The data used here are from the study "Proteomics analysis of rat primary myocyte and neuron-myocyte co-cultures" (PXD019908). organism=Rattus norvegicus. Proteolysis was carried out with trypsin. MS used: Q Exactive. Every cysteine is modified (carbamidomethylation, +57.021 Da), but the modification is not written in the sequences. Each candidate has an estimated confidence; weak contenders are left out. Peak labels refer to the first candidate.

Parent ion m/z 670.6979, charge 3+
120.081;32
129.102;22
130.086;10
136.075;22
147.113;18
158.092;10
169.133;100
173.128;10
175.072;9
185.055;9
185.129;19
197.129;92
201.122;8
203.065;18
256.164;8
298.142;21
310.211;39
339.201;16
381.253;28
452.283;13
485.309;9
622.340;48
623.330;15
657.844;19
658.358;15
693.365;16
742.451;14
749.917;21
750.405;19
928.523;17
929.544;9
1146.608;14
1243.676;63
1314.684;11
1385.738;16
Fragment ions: {"y1 +K": 147.113, "y4 +PQI": 485.309, "y6 +TR": 742.451, "y7 +W": 928.523, "y9 +SM": 1146.608, "y10 +P": 1243.676, "y10²⁺": 622.340, "y11 +A": 1314.684, "y11²⁺": 657.844, "y12 +A": 1385.738, "y12²⁺": 693.365, "y13²⁺ +I": 749.917, "b2 +DS": 203.065, "y1-H2O": 129.102, "y1-NH3": 130.086, "b2-H2O": 185.055, "b3-H2O": 298.142, "a2": 175.072, "int PV-CO": 169.133, "int SL-CO": 173.128, "int IA": 185.129, "int PV": 197.129, "int SL": 201.122, "int IAA": 256.164, "int LPV": 310.211, "int PQI": 339.201, "int PVIAA": 452.283}
Matches:
  DSLPVIAAPSMWTRPQIK, firm, 99%
Precursor error: -2.5 ppm
Explained intensity: 81%
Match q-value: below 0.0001
Protein: Golgi resident protein GCP60 (Acbd3, Q7TNY6)
Location: 361-378
Taxon: Rattus norvegicus
Measured neutral mass: 2009.072 Da